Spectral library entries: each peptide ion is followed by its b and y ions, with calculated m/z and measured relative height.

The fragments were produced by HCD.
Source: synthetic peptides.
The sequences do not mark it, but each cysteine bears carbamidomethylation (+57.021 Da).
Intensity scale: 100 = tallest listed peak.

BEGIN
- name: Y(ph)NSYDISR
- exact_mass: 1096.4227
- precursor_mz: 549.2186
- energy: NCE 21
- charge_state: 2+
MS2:
175.12 (8) y1
262.15 (48) y2
358.08 (86) b2
375.24 (19) y3
427.70 (3) y7 2+
445.11 (19) b3
490.26 (48) y4
653.33 (42) y5
723.20 (5) b5
740.36 (100) y6
836.29 (6) b6
854.40 (7) y7
END

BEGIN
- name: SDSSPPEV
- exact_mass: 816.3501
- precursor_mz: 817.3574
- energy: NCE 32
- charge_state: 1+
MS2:
203.07 (2) b2
290.10 (3) b3
344.18 (18) y3
377.13 (5) b4
441.23 (100) y4
474.18 (5) b5
528.27 (3) y5
700.28 (2) b7
END

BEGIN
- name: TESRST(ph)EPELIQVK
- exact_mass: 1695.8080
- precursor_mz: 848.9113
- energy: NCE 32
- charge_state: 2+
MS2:
147.11 (75) y1
231.10 (10) b2
246.18 (94) y2
374.24 (71) y3
474.23 (28) b4
487.32 (40) y4
549.21 (28) b9 2+
561.26 (10) b5
600.41 (16) y5
605.75 (40) b10 2+
662.30 (16) b11 2+
733.87 (31) y12 2+
742.28 (22) b6
775.86 (12) b13 2+
826.50 (78) y7
871.32 (79) b7
955.55 (57) y8
1097.41 (66) b9
1210.50 (100) b10
1323.58 (85) b11
1451.64 (33) b12
1550.71 (11) b13
END

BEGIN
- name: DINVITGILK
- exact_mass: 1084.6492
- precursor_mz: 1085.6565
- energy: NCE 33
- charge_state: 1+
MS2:
147.11 (5) y1
229.12 (11) b2
260.20 (16) y2
343.16 (95) b3
373.28 (7) y3
430.30 (36) y4
442.23 (100) b4
531.35 (53) y5
555.31 (21) b5
644.43 (23) y6
656.36 (11) b6
713.38 (29) b7
743.50 (4) y7
826.47 (17) b8
857.55 (5) y8
939.55 (2) b9
970.63 (3) y9
END

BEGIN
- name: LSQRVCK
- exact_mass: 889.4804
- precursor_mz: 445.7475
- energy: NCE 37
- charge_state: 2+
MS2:
147.11 (25) y1
201.12 (8) b2
307.14 (18) y2
345.69 (3) y5 2+
389.21 (24) y6 2+
406.21 (7) y3
485.28 (16) b4
584.35 (6) b5
690.37 (28) y5
744.38 (3) b6
777.40 (100) y6
END

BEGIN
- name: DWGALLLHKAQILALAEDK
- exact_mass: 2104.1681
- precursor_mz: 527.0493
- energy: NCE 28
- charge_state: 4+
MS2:
147.11 (8) y1
262.14 (19) y2
288.16 (4) y5 2+
302.11 (30) b2
359.14 (2) b3
380.22 (1) y7 2+
391.18 (4) y3
430.17 (2) b4
462.22 (27) y4
521.65 (8) y14 3+
543.26 (2) b5
559.34 (10) y15 3+
575.30 (22) y5
583.02 (4) y16 3+
600.35 (9) y11 2+
602.03 (100) y17 3+
646.34 (60) y6
656.34 (2) b6
668.88 (29) y12 2+
673.88 (1) b12 2+
725.42 (27) y13 2+
759.42 (21) y7
769.42 (1) b7
781.97 (14) y14 2+
838.51 (2) y15 2+
872.51 (4) y8
1071.60 (4) y10
END

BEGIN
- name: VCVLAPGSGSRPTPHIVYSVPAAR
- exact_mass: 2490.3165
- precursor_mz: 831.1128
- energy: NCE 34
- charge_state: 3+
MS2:
175.12 (10) y1
260.11 (47) b2
359.17 (25) b3
414.25 (7) y4
472.26 (2) b4
513.31 (2) y5
600.35 (3) y6
763.41 (6) y7
854.47 (2) y16 2+
862.48 (9) y8
897.98 (2) y17 2+
926.49 (6) y18 2+
975.02 (100) y19 2+
1010.54 (28) y20 2+
1067.08 (25) y21 2+
1116.62 (20) y22 2+
1209.67 (3) y11
1407.77 (8) y13
END

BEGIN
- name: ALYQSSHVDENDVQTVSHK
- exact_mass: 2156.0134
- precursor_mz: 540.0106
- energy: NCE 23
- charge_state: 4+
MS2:
185.13 (14) b2
348.19 (2) b3
350.19 (2) y6 2+
371.20 (2) y3
399.73 (2) y7 2+
470.27 (2) y4
561.26 (6) y15 3+
571.32 (6) y5
603.95 (9) y16 3+
636.30 (1) y11 2+
658.30 (100) y17 3+
680.29 (5) b12 2+
685.83 (1) y12 2+
696.00 (7) y18 3+
699.38 (8) y6
841.39 (6) y15 2+
END

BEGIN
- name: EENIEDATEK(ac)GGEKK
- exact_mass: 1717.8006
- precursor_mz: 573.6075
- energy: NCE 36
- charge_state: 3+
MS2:
147.11 (40) y1
259.09 (18) b2
259.65 (4) y5 2+
275.21 (44) y2
344.70 (7) y6 2+
373.14 (6) b3
404.25 (4) y3
409.22 (4) y7 2+
459.75 (25) y8 2+
461.27 (16) y4
495.27 (38) y9 2+
518.29 (100) y5
552.78 (43) y10 2+
617.30 (72) y11 2+
673.84 (13) y12 2+
688.40 (95) y6
730.86 (8) y13 2+
817.44 (60) y7
918.49 (76) y8
989.53 (34) y9
1104.55 (49) y10
1233.60 (47) y11
END

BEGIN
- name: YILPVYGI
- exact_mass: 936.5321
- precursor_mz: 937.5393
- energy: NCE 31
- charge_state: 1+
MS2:
132.10 (5) y1
189.12 (7) y2
277.15 (53) b2
352.19 (64) y3
390.24 (11) b3
451.26 (4) y4
487.29 (10) b4
548.31 (100) y5
586.36 (4) b5
661.39 (18) y6
749.42 (4) b6
END